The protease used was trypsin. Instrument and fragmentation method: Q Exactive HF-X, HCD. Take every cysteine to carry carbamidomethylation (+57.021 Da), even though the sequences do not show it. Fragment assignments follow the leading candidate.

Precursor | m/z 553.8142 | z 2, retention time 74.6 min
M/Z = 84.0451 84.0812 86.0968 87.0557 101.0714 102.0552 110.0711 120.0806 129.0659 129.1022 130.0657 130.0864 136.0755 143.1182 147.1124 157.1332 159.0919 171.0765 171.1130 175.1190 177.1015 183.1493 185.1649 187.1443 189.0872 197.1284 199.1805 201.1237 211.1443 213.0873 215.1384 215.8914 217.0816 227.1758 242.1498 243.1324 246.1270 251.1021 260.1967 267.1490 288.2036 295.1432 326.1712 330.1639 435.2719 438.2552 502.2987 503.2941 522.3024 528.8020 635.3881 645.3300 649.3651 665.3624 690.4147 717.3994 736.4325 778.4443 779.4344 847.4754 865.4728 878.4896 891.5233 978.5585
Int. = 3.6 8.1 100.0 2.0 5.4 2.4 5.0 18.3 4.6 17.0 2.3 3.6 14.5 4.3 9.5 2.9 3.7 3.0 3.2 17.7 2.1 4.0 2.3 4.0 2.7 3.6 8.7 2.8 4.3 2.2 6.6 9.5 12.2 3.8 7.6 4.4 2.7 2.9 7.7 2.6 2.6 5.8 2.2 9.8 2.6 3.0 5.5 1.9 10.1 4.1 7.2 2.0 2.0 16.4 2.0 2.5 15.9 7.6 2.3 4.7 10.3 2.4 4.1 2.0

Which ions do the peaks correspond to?
| m/z | ion |
|---|---|
| 84.0451 | imm(E-18) |
| 86.0968 | imm(L/I) |
| 101.0714 | a_2 |
| 102.0552 | imm(E) |
| 120.0806 | imm(F) |
| 129.0659 | b_2 |
| 175.1190 | y_1 |
| 187.1443 | int TL-28 |
| 197.1284 | int TL-18 |
| 201.1237 | int LS |
| 215.1384 | int TL |
| 242.1498 | b_3 |
| 243.1324 | int IE |
| 288.2036 | y_2 |
| 435.2719 | y_3 |
| 522.3024 | y_4 |
| 635.3881 | y_5 |
| 736.4325 | y_6 |
| 847.4754 | y_7-18 |
| 865.4728 | y_7 |
| 978.5585 | y_8 |

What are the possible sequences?
GAIETLSFIR (prob. 0.99)